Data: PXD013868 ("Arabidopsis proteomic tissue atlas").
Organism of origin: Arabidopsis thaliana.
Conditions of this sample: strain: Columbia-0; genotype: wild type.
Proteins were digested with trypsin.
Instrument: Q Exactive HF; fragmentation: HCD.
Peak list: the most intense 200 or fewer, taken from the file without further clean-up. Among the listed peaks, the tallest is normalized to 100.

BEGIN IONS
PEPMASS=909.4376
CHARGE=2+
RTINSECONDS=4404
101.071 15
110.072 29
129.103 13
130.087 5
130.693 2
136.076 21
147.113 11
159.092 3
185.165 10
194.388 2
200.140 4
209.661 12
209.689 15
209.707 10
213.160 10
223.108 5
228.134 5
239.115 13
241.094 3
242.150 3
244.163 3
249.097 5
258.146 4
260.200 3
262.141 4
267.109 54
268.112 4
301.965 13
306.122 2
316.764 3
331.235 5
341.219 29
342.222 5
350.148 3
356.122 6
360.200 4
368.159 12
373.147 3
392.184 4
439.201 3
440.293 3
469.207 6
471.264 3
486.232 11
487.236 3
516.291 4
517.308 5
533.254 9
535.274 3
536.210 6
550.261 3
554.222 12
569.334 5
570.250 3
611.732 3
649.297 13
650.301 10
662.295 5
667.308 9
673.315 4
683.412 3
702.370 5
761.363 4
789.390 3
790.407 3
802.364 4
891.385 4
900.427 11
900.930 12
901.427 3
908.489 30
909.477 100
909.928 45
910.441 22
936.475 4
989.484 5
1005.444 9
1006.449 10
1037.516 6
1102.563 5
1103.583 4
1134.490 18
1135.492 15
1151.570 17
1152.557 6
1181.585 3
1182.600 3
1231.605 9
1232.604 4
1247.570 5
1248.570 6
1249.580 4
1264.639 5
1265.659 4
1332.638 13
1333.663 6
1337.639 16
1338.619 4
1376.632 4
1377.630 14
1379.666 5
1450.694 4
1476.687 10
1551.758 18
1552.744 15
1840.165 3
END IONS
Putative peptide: HETADINTFSWGVANR
Confidence: probable, 90%
Molecular formula: C79H116N24O26
Matched intensity: 29%
Bond coverage: 11 of 15
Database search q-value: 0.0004
From protein: Glutamine synthetase cytosolic isozyme 1-3 (GLN1-3, Q9LVI8)
Location: 296-311
Taxon: Arabidopsis thaliana
Stretches of unproven order: H1-E2, G12-V13, A14-R16
Marked peaks:
* 360.200 = y3
* 516.291 = y5
* 702.370 = y6
* 789.390 = y7
* 936.475 = y8
* 1037.516 = y9
* 1151.570 = y10
* 1264.639 = y11
* 1379.666 = y12
* 1450.694 = y13
* 1551.758 = y14
* 267.109 = b2
* 368.159 = b3
* 439.201 = b4
* 554.222 = b5
* 667.308 = b6
* 249.097 = b2-18
* 350.148 = b3-18
* 536.210 = b5-18
* 649.297 = b6-18
* 239.115 = a2
* 900.427 = prec-18^2
* 228.134 = int. GVA
* 110.072 = immonium H
* 159.092 = immonium W
* 268.112 = b2 13C
* 650.301 = b6-18 13C
* 900.930 = prec-18^2 13C
* 901.427 = prec-18^2 13C2